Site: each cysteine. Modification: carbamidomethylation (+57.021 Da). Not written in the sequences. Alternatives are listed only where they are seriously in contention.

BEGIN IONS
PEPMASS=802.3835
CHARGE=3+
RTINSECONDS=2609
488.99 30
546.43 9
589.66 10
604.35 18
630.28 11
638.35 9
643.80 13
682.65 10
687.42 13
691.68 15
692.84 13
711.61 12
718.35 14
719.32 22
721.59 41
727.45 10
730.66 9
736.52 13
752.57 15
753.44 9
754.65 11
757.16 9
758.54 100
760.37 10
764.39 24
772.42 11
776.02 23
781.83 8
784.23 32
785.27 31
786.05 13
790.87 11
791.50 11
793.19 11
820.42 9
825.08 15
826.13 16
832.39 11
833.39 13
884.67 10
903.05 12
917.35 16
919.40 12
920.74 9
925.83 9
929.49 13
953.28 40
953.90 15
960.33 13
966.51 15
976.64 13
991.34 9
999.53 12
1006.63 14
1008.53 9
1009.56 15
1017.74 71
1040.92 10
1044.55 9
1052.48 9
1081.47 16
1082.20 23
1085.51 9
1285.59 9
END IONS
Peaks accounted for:
m/z 820.42: y6
m/z 919.40: y7 +V
m/z 976.64: y8 +G
m/z 488.99: y8 2+
m/z 546.43: y9 2+ +D
m/z 718.35: y12 2+ +MVN
m/z 776.02: y13 2+ +D
m/z 917.35: y16 2+ +ALV
m/z 953.28: y17 2+ +A
m/z 1017.74: y18 2+ +E
m/z 1081.47: y19 2+ +K
m/z 721.59: y19 3+
m/z 784.23: b15-H2O 2+
Suggested sequence: DQKEAALVDMVNDGVEDLRCK
Estimated confidence: 99%
Close rivals: -
Molecular formula: C98H165N29O37S2; Calculated monoisotopic mass: 2404.1363 Da; Mass error: -3.2 ppm; Intensity explained: 31%; Cleavages seen: 10 of 20; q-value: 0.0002; Measured neutral mass: 2404.129 Da; Order taken from the database: D1-Q2, A6-V8, M10-N12, E16-K21

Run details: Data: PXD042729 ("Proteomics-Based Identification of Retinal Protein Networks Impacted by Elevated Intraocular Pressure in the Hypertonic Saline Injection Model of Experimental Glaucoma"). Source species: Rattus norvegicus. Sample conditions: strain: Brown Norway; material: retina; health: ocular hypertension; treatment: hypertonic saline episcleral vein injection; time: 3 weeks after ocular hypertension. Enzymatic digestion was performed using trypsin. Analysis was carried out on LTQ Orbitrap Velos. Fragments were measured at unit resolution, so match them within 0.5 m/z.